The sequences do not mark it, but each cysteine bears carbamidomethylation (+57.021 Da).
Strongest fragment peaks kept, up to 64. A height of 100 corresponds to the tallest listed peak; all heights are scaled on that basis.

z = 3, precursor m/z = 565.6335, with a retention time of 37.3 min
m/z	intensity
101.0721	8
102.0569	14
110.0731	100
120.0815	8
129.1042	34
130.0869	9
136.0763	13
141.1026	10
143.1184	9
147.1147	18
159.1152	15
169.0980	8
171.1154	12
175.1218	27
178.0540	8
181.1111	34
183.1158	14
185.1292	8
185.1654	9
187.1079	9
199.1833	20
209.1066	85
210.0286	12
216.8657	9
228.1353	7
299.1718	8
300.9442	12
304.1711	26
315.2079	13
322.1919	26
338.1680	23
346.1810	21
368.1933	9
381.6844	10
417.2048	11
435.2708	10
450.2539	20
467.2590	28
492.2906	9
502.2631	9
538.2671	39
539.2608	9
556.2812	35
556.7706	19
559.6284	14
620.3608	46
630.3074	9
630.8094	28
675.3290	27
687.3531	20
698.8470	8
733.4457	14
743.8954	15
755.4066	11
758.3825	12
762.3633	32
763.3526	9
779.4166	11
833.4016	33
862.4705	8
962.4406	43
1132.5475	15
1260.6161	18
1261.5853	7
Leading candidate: HALIGAGIEASHAYER
ID confidence: 0.99
Molecular formula: C74H115N23O23
Monoisotopic mass: 1693.8536 Da
Precursor error: +14.8 ppm
Intensity explained: 66%
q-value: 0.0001
Fragment assignments:
m/z 102.06: imm(E)
m/z 110.07: imm(H)
m/z 136.08: imm(Y)
m/z 143.12: internal-IG-CO
m/z 171.12: internal-IG
m/z 175.12: y1+
m/z 181.11: a2+
m/z 185.13: internal-AL
m/z 209.11: b2+
m/z 304.17: y2+
m/z 322.19: b3+
m/z 338.17: y5++
m/z 381.68: y6++
m/z 417.20: y7++
m/z 435.27: b4+
m/z 467.26: b10++
m/z 492.29: b5+
m/z 538.27: y4+
m/z 559.63: p-H2O+++
m/z 620.36: b7+
m/z 630.81: y12++
m/z 675.33: y5+
m/z 687.35: y13++
m/z 733.45: b8+
m/z 743.90: y14++
m/z 762.36: y6+
m/z 779.42: y15++
m/z 833.40: y7+
m/z 962.44: y8+
m/z 1132.55: y10+
m/z 1260.62: y12+

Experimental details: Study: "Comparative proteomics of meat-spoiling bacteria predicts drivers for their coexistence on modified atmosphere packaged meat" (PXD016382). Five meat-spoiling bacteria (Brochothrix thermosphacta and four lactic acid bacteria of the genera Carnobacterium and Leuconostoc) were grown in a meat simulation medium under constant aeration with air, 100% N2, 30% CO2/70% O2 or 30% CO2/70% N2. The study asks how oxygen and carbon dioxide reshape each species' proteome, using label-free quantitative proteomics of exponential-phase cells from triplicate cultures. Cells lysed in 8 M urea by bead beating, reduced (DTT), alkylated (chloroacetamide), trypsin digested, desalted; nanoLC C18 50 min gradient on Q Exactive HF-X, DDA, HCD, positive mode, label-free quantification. Recorded for this sample: material: bacterial cells; medium: meat simulation medium; time: exponential growth phase. Proteins were digested with trypsin. Spectra from Q Exactive HF-X, fragmentation method HCD.